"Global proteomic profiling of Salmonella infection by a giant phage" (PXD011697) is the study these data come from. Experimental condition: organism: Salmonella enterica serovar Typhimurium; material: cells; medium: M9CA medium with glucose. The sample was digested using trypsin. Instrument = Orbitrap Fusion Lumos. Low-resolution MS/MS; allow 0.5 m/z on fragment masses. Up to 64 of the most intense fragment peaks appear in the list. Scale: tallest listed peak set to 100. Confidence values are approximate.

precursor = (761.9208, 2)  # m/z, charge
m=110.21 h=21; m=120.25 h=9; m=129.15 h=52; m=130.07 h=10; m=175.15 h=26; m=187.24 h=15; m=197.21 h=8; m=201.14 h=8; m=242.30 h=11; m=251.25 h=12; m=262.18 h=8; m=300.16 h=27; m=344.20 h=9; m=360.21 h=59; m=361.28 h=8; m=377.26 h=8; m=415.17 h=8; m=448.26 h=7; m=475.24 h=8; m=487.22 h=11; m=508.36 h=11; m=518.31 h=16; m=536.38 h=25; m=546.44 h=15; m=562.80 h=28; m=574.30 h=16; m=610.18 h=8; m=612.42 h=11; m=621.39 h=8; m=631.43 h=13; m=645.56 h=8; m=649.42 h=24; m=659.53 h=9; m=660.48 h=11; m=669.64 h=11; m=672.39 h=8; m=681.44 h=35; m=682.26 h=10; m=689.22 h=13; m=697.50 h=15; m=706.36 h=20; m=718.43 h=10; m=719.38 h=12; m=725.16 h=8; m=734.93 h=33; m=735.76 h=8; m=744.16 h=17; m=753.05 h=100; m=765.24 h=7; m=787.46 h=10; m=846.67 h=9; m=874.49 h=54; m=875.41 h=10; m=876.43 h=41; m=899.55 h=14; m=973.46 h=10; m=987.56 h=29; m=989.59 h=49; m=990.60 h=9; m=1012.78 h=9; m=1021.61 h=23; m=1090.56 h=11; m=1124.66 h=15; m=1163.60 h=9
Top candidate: EGLVHISQIADK(cam)R - probable
Modified residues: carbamidomethylation on K12; Calculated monoisotopic mass: 1521.8263 Da; Matched intensity: 51%; Backbone bonds with an ion: 12 of 12; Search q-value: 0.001; Neutral mass: 1521.827 Da; Order taken from the database: none
What each peak is:
mz,ion
175.15,y1
360.21,y2
475.24,y3
546.44,y4
659.53,y5
787.46,y6
874.49,y7
987.56,y8
1124.66,y9
562.80,y9(2+)
612.42,y10(2+)
697.50,y12(2+)
187.24,b2
300.16,b3
536.38,b5
649.42,b6
1163.60,b11
518.31,b5-H2O
631.43,b6-H2O
718.43,b7-H2O
508.36,a5
621.39,a6
753.05,precursor-H2O(2+)
110.21,H immonium
361.28,y2 13C
875.41,y7 13C